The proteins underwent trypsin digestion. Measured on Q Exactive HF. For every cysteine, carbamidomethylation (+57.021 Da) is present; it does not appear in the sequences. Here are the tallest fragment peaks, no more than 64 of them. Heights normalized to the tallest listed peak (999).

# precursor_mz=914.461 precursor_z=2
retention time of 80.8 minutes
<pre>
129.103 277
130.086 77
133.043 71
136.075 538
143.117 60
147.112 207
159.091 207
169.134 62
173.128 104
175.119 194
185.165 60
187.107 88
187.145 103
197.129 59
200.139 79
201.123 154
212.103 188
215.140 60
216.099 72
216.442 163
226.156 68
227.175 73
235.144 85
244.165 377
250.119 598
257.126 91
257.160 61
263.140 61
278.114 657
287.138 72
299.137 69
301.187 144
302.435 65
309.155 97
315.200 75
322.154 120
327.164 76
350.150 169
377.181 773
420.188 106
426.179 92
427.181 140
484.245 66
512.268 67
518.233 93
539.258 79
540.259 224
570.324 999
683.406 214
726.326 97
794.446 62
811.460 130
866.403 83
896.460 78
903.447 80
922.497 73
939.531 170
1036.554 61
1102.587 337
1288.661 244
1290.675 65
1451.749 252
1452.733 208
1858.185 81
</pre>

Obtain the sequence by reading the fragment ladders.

Precursor m/z 914.461 at 2+ works out to 1826.907 Da neutral mass.

Start at 19.018 (water plus a proton) and follow the y series from the C-terminus:
y1 147.112: +128.094 = K
y2 244.165: +97.053 = P
y3 315.200: +71.035 = A
y? 570.324: +255.124 = a gap that this step does not resolve
y? 683.406: +113.082 = L/I
y? 811.460: +128.054 = Q
y? 939.531: +128.071 = Q
y? 1102.587: +163.056 = Y
y? 1288.661: +186.074 = W
Interval from the last y ion to the full peptide (MH+): 539.25 = a gap that this step does not resolve

The b ladder begins at 1.007 (a proton) and is read from the N-terminus:
b2 278.114: +277.107 = perhaps N + Y (order unknown)
b3 377.181: +99.067 = V
b5 726.326: +349.145 = perhaps W + Y (order unknown)

Across the two ladders, b 377.181 to the complement of y 1288.661: 163.08 = Y

Result: [277.107 Da]VYWYQQL[255.124 Da]APK, incomplete where a mass is shown. Each L may be isoleucine.

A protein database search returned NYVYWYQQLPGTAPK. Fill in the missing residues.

Gap 277.107 -> NY (277.106)
Gap 255.124 -> PGT (255.122)
Calculated mass 1826.899 Da; observed 1826.907 Da.

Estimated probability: 0.99
Marked peaks: 129.103 -> y1-H2O; 130.086 -> y1-NH3; 136.075 -> Y immonium; 147.112 -> y1; 159.091 -> W immonium; 226.156 -> y2-H2O; 235.144 -> int. YV-CO; 244.165 -> y2; 250.119 -> a2; 257.126 -> int. QQ; 263.140 -> int. YV; 278.114 -> b2; 315.200 -> y3; 322.154 -> int. YW-CO; 327.164 -> int. PGTA; 350.150 -> int. YW; 377.181 -> b3; 420.188 -> int. YQQ; 570.324 -> y6; 683.406 -> y7; 726.326 -> b5; 794.446 -> y8-NH3; 811.460 -> y8; 922.497 -> y9-NH3; 939.531 -> y9; 1102.587 -> y10; 1288.661 -> y11; 1451.749 -> y12